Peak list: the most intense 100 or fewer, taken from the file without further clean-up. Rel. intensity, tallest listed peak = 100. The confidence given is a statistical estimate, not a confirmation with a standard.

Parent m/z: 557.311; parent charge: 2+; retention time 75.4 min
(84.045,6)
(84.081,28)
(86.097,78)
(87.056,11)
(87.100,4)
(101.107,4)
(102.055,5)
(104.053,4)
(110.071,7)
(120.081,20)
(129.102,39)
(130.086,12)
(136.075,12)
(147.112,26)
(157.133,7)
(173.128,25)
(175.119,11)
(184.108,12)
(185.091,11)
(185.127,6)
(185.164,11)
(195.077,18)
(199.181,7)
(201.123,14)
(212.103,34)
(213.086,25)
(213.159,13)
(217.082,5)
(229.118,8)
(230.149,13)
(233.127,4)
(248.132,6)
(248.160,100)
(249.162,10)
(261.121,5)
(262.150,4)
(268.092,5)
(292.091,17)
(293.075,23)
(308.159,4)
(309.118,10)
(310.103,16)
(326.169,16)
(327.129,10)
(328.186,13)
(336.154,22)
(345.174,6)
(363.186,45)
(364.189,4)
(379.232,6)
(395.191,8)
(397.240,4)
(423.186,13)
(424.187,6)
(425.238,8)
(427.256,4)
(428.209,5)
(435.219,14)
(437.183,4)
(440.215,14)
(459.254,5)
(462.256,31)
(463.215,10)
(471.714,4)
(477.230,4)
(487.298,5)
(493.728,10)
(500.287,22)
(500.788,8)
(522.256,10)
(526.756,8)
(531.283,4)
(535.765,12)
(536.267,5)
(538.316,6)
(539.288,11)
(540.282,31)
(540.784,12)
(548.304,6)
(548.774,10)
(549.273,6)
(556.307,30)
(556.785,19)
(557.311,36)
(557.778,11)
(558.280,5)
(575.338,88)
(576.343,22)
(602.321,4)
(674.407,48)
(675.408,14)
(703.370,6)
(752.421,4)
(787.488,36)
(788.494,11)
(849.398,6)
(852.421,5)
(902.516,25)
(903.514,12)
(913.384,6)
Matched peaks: {"248.160": "y2", "575.338": "y5", "86.097": "immonium L/I", "674.407": "y6", "363.186": "y3", "129.102": "y1-18", "557.311": "prec^2", "787.488": "y7", "212.103": "b2", "462.256": "y4", "84.081": "immonium K-17", "147.112": "y1", "213.086": "int(PD)", "902.516": "y8", "500.287": "y9^2", "576.343": "y5 13C", "195.077": "b2-17", "326.169": "int(PDL)", "310.103": "b3-17", "440.215": "b4", "201.123": "int(DL-28)", "675.408": "y6 13C", "213.159": "int(LV)", "230.149": "y2-18", "423.186": "b4-17", "328.186": "int(DLV)", "184.108": "a2", "903.514": "y8 13C", "130.086": "y1-17", "788.494": "y7 13C", "185.164": "int(LV-28)", "87.056": "a1", "185.091": "int(PD-28)", "327.129": "b3", "522.256": "b5-17", "309.118": "b3-18", "249.162": "y2 13C", "500.788": "y9^2 13C", "425.238": "int(PDLV)", "229.118": "int(DL)", "548.304": "prec-18^2", "345.174": "y3-18", "424.187": "b4-17 13C", "217.082": "int(DT)", "364.189": "y3 13C", "427.256": "int(VLVD)", "87.100": "immonium L/I 13C", "101.107": "immonium K"}
Sequence: NPDLVLVDTK 99%
Modifications: none
Theoretical neutral mass: 1112.6077 Da
Explained intensity: 68%
Bond coverage: 9 of 9
Organism: Bacillus atrophaeus

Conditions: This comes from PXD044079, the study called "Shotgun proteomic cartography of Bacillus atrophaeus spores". Source organism: Bacillus atrophaeus ATCC 9372. Sample details: strain: ATCC 9372; material: spores; extract: SDS-PAGE single band, trypsin digest. Digestion of the proteins employed trypsin. Measurements were performed with Q Exactive HF as the instrument.